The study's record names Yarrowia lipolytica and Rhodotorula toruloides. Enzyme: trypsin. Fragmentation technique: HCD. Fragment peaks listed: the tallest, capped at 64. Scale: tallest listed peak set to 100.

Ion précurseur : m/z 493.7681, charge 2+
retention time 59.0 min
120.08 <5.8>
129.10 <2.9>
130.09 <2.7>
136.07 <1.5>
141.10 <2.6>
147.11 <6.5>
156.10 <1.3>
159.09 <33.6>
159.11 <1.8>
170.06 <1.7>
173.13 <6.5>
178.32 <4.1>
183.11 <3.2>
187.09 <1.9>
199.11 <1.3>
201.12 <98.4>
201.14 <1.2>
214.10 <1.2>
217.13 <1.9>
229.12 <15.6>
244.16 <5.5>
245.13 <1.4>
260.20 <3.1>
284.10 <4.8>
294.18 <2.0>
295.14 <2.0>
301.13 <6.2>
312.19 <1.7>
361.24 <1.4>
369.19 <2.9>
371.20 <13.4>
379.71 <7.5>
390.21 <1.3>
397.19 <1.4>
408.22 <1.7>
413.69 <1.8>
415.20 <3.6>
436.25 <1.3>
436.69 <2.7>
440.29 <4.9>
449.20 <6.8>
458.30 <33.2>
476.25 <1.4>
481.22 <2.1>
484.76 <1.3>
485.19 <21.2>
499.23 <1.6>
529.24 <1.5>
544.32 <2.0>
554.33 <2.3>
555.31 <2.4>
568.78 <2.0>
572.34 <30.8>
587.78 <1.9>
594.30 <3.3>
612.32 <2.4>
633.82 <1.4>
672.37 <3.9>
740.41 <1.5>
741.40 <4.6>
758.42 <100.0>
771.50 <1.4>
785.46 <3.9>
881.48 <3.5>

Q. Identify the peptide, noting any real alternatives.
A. DLWNPTIK
Match probability: 0.99

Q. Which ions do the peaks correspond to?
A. y1-H2O at 129.10; y1-NH3 at 130.09; y1 at 147.11; immonium W at 159.09; internal PT at 199.11; a2 at 201.12; b2 at 229.12; y2 at 260.20; internal PTI-H2O at 294.18; internal WN at 301.13; internal PTI at 312.19; y3 at 361.24; y6-NH3 2+ at 371.20; y6 2+ at 379.71; b3-H2O at 397.19; b3 at 415.20; y7 2+ at 436.25; y4-H2O at 440.29; y4 at 458.30; precursor-H2O 2+ at 484.76; internal WNPT at 499.23; b4 at 529.24; y5-H2O at 554.33; y5-NH3 at 555.31; y5 at 572.34; y6-H2O at 740.41; y6-NH3 at 741.40; y6 at 758.42

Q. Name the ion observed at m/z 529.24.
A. Peak m/z 529.24 -> b4: the first 4 residues (DLWN), charge 1+.